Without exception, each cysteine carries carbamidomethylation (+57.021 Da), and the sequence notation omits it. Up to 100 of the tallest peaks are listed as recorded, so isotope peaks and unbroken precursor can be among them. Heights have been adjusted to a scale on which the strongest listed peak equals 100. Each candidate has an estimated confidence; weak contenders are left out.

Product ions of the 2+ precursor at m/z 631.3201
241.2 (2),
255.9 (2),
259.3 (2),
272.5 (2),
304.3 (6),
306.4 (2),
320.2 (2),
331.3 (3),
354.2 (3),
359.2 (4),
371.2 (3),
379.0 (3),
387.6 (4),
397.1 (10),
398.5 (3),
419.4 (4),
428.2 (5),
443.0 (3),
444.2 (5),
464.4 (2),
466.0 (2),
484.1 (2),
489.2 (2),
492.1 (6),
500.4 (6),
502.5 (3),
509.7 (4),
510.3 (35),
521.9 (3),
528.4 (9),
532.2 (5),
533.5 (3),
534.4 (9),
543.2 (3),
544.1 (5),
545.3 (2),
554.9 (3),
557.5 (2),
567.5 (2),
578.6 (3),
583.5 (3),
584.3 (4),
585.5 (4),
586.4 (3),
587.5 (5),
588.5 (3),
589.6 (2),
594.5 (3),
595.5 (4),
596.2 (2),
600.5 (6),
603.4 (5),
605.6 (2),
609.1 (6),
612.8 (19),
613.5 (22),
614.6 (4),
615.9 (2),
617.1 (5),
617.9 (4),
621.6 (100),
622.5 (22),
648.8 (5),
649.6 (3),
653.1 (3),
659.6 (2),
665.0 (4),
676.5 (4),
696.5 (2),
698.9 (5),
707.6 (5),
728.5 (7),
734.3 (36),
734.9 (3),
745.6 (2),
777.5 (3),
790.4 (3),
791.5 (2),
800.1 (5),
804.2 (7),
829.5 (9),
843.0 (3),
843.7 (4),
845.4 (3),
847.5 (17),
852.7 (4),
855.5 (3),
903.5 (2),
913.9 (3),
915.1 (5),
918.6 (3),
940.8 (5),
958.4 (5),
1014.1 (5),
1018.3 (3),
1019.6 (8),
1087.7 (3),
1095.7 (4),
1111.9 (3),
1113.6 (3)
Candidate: ELTALLSDDER
Assignment confidence: 0.99
Competing matches: none
Molecular formula: C52H88N14O22; Monoisotopic mass: 1260.6198 Da; Intensity explained: 43%; Bond coverage: 7 of 10; Source protein: Epsin-1 (ENT1, Q12518); Residues: 128-138; Organism: Saccharomyces cerevisiae; Order not fixed by the main ion series: E1-L2, E10-R11
Annotation:
mz,ion
304.3,y2
534.4,y4
621.6,y5
734.3,y6
847.5,y7
918.6,y8
1019.6,y9
528.4,b5
728.5,b7
829.5,y7-H2O
613.5,a6
510.3,y9(2+) or b5-H2O

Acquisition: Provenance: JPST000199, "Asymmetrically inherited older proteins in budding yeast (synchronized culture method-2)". Species sampled: Saccharomyces cerevisiae. Sample details: run type: fraction series; material: mother cells; time: one synchronized cell cycle from virgin G1 cells; fraction: 1. For digestion, trypsin was used. MS/MS acquired on LTQ Orbitrap. Fragment tolerance: 0.5 m/z.